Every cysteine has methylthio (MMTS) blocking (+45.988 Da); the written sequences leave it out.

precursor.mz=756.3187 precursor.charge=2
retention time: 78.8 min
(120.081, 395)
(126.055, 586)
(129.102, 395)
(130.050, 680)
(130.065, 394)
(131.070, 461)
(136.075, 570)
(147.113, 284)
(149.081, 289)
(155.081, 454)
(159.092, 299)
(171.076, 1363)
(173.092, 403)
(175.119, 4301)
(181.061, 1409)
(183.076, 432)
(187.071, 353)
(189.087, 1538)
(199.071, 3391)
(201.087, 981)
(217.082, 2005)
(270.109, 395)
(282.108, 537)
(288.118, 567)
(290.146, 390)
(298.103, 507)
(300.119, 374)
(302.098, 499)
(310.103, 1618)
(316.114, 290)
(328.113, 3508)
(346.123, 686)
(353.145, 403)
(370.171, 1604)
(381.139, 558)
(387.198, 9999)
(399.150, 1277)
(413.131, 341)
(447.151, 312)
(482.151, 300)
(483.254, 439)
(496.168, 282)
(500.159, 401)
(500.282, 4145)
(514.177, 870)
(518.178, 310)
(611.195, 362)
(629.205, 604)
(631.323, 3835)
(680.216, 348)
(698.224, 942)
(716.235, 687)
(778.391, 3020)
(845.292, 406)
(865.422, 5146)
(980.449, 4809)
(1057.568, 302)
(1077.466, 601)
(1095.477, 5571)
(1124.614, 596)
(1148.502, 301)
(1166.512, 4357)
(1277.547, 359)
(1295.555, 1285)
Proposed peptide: ESEADDSFMLPDR
Match confidence: 99%
PTMs: none
Elemental formula: C62H94N16O26S
Monoisotopic mass: 1510.6246 Da
Precursor error: -1.2 ppm
Share of listed intensity explained: 82%
Bonds covered: 11 of 12
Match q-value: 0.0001
Source protein: COP1-interacting protein 7 (AXG93_3544s1010, A0A176VPS5)
Taxon: Marchantia polymorpha
Order taken from the database: E1-S2
Assigned peaks:
- y1, 175.12
- y2, 290.15
- y3, 387.20
- y4, 500.28
- y5, 631.32
- y6, 778.39
- y7, 865.42
- y8, 980.45
- y9, 1095.48
- y10, 1166.51
- y11, 1295.56
- b2, 217.08
- b3, 346.12
- y3-17, 370.17
- y4-17, 483.25
- y9-18, 1077.47
- y10-18, 1148.50
- y11-18, 1277.55
- b2-18, 199.07
- b3-18, 328.11
- b4-18, 399.15
- b5-18, 514.18
- b6-18, 629.21
- b7-18, 716.24
- a2, 189.09
- internal EA-28, 173.09
- internal EA-18, 183.08
- internal AD, 187.07
- internal EA, 201.09
- internal SEA-18, 270.11
- internal SEA, 288.12
- internal EAD-18, 298.10
- internal ADD, 302.10
- internal EAD, 316.11
- imm. F, 120.08

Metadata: Organism: Marchantia polymorpha. The proteins were cleaved with trypsin. Peptides were fragmented with HCD and the spectra were recorded on Orbitrap Exploris 480.